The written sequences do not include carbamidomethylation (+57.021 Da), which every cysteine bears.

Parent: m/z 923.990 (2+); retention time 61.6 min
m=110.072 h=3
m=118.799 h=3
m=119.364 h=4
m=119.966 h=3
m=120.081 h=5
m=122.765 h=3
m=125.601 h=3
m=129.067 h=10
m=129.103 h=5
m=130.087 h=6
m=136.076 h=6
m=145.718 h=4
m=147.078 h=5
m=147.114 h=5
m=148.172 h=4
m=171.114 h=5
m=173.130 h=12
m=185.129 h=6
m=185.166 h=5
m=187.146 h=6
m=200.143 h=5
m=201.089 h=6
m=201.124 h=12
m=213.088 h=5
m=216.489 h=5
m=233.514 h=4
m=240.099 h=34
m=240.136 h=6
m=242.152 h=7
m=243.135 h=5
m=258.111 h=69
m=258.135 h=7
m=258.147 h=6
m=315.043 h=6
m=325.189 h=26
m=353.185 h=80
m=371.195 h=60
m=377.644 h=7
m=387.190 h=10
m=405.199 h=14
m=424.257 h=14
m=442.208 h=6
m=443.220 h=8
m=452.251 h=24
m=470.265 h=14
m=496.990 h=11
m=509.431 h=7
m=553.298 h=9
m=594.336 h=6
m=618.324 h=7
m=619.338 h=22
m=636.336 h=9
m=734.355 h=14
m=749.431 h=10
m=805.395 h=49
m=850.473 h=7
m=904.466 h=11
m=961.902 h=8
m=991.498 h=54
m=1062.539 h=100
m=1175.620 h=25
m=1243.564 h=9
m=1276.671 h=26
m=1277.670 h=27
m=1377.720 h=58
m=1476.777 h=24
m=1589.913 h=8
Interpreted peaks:
147.11,y1
405.20,y3
619.34,y5
734.36,y6
805.40,y7
904.47,y8
991.50,y9
1062.54,y10
1175.62,y11
1276.67,y12
1377.72,y13
1476.78,y14
258.11,b2
371.20,b3
470.27,b4
129.10,y1-H2O
130.09,y1-NH3
258.15,y2-H2O
387.19,y3-H2O
850.47,y16-H2O^2
240.10,b2-H2O
353.19,b3-H2O
452.25,b4-H2O
553.30,b5-H2O
171.11,int. VA
173.13,int. VT-CO
185.13,int. IA
201.12,int. VT
242.15,int. QL
243.14,int. IE
1277.67,y12 M+1
Candidates:
  EQLVTTIASVADTIEEK (very strong, 99%)
PTMs: none
Calculated monoisotopic mass: 1845.9571 Da
Intensity explained: 77%
Cleavages seen: 13 of 16
Protein: Ran-binding protein 6 (RANBP6, O60518)
Residues: 518-534
Observed mass: 1845.965 Da
Order not shown by the fragments: E1-Q2, T13-I14

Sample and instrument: In terms of species, the sample is from Homo sapiens. MS2 fragmentation method: HCD.